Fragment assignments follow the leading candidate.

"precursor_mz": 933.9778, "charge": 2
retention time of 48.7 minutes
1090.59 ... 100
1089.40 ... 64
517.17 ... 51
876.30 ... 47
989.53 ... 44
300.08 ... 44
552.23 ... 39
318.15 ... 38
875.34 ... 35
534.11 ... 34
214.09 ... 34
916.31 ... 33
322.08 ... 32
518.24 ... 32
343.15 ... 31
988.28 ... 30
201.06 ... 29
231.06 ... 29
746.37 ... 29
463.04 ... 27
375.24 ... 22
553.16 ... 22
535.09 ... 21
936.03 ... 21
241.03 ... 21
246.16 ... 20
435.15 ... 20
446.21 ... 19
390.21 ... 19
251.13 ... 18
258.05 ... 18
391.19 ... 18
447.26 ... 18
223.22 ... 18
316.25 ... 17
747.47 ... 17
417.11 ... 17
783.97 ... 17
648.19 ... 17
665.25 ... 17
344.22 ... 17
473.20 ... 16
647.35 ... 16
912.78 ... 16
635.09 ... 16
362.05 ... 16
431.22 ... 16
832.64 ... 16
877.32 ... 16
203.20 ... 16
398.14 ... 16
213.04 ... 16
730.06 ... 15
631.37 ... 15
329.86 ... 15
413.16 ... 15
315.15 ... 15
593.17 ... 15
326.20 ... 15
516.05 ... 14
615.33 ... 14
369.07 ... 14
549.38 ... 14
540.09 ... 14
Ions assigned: 1089.40 = y10+ | 517.17 = y5+ | 300.08 = b3-H2O+ | 552.23 = b5+ | 318.15 = b3+ | 875.34 = y8+ | 534.11 = b5-H2O+ | 231.06 = b2+ | 746.37 = y7+ | 375.24 = y3+ | 446.21 = y4+ | 747.47 = y7+ 13C | 665.25 = b6+ | 647.35 = b6-H2O+ | 213.04 = b2-H2O+ | 615.33 = y6-NH3+
Proposed peptide: TESYAILTLENDAATVR
P(correct): 0.99
Elemental formula: C80H131N21O30
Precursor error: +2.1 ppm
Bonds covered: 10 of 16
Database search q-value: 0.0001
Protein's organism: Bacillus subtilis
Precursor neutral mass: 1865.941 Da

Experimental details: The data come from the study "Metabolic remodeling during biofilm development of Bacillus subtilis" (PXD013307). Sample: Bacillus subtilis subsp. subtilis NCIB 3610 = ATCC 6051 = DSM 10. Experimental condition: strain: NCIB 3610; material: pellicle biofilm cells; time: 28 h. For digestion, trypsin was used. The fragments were produced by HCD. Fragment masses are of low resolution, good to about 0.5 m/z.